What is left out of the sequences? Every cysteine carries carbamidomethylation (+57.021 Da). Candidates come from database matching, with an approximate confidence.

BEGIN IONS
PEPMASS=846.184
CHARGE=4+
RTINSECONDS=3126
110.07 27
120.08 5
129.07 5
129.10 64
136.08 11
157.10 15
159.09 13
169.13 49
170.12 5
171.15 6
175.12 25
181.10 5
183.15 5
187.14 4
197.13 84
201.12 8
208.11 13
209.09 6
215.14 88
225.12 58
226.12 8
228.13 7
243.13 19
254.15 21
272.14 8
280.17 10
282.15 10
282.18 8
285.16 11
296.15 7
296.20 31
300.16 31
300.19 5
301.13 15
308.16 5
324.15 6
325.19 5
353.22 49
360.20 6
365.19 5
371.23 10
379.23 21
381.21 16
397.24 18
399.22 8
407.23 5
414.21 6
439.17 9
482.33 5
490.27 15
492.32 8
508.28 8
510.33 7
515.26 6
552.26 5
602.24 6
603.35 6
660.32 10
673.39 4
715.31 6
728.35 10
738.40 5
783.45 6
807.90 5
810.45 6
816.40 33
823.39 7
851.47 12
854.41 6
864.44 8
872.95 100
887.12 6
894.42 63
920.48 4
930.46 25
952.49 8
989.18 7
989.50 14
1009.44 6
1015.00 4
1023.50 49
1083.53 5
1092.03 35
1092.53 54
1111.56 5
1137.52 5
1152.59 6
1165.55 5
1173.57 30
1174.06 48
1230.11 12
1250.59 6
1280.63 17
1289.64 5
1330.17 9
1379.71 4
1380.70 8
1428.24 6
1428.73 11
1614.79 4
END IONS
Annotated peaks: 175.12 (y(1) +R), 360.20 (y(3) +AN), 660.32 (y(6) +GGW), 823.39 (y(7) +Y), 894.42 (y(8) +A), 1009.44 (y(9) +D), 1137.52 (y(10) +Q), 1250.59 (y(11) +L), 816.40 (y(14) 2+ +PQR), 872.95 (y(15) 2+ +L), 930.46 (y(16) 2+ +D), 1023.50 (y(17) 2+ +W), 1092.03 (y(18) 2+ +H), 728.35 (y(18) 3+), 1173.57 (y(19) 2+ +Y), 1230.11 (y(20) 2+ +L), 1280.63 (y(21) 2+ +T), 1330.17 (y(22) 2+ +V), 887.12 (y(22) 3+), 1379.71 (y(23) 2+ +V), 1428.24 (y(24) 2+ +P), 952.49 (y(24) 3+), 243.13 (b(2) +EL), 300.16 (b(3) +G), 399.22 (b(4) +V), 272.14 (y(2)-NH3), 1614.79 (y(14)-NH3), 807.90 (y(14)-NH3 2+), 864.44 (y(15)-NH3 2+), 1015.00 (y(17)-NH3 2+), 1083.53 (y(18)-NH3 2+), 225.12 (b(2)-H2O), 282.15 (b(3)-H2O), 381.21 (b(4)-H2O), 215.14 (a(2)), 371.23 (a(4)), 129.10 (int GV-CO), 157.10 (int GV), 169.13 (int PV-CO), 197.13 (int PV), 201.12 (int VT), 228.13 (int VQ), 282.18 (int VVT-H2O), 285.16 (int GVQ), 296.15 (int HW-CO), 296.20 (int PVV), 300.19 (int VVT), 301.13 (int YH), 324.15 (int HW), 325.19 (int VQP), 397.24 (int PVVT), 414.21 (int LYH), 439.17 (int HWD), 510.33 (int PVVTL), 515.26 (int TLYH), 552.26 (int HWDL), 602.24 (int YHWD), 738.40 (int PQRLQD), 110.07 (imm(H)), 136.08 (imm(Y)), 159.09 (imm(W)), 1092.53 (y(18) 2+ 13C), 1174.06 (y(19) 2+ 13C), 1428.73 (y(24) 2+ 13C)
Rank 1: ELGVQPVVTLYHWDLPQRLQDAYGGWANR
Assignment confidence: 99%
Close rivals: none close
Modifications: none
Elemental formula: C155H229N43O43
Monoisotopic mass: 3380.7054 Da
Backbone bonds with an ion: 22 of 28
Precursor neutral mass: 3380.707 Da
Order taken from the database: E1-L2, P16-R18, G24-W26, A27-N28

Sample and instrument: Recorded for this sample: run type: standard. Fragmentation by HCD. These are synthetic peptides, not a digest.